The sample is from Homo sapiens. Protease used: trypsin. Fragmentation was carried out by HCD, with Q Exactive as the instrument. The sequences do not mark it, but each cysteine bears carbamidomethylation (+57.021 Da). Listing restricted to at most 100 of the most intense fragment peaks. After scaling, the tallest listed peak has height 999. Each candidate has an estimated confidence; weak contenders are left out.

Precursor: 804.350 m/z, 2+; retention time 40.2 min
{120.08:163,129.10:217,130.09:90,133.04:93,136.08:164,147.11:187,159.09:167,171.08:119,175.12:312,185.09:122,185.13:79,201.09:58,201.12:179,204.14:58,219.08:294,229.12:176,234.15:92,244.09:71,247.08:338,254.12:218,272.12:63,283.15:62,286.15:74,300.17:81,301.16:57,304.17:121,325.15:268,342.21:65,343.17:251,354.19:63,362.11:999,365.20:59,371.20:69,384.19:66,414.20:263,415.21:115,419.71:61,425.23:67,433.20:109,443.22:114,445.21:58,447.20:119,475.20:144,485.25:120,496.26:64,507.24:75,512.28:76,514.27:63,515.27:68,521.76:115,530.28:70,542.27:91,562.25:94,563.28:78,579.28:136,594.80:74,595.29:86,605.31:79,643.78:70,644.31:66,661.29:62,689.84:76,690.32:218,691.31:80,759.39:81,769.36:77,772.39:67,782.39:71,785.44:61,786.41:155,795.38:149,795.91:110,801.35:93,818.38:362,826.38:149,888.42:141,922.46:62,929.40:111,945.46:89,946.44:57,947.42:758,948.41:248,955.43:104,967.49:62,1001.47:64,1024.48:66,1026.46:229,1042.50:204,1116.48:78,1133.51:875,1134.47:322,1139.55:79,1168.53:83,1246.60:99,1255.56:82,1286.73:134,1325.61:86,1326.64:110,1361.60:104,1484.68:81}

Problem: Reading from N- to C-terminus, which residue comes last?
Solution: R, arginine.

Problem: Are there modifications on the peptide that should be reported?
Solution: No, none.

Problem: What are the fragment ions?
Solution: y1 +R = 175.12, y2 +E = 304.17, y3 +E = 433.20, y4 +E = 562.25, y5 +Q = 690.32, y6 +Q = 818.38, y7 +E = 947.42, y8 +W = 1133.51, y9 +L = 1246.60, y10 +D = 1361.60, b2 +DM = 247.08, b3 +D = 362.11, b4 +L = 475.20, b5 +W = 661.29, y2-H2O = 286.15, y6-NH3 = 801.35, y7-H2O = 929.40, y8-NH3 = 1116.48, a2 = 219.08, W immonium = 159.09

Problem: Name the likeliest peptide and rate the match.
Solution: DMDLWEQQEEER (prob. 99%)

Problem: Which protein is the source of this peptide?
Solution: Eukaryotic translation initiation factor 3 subunit A (EIF3A, Q14152), residues 721 to 732.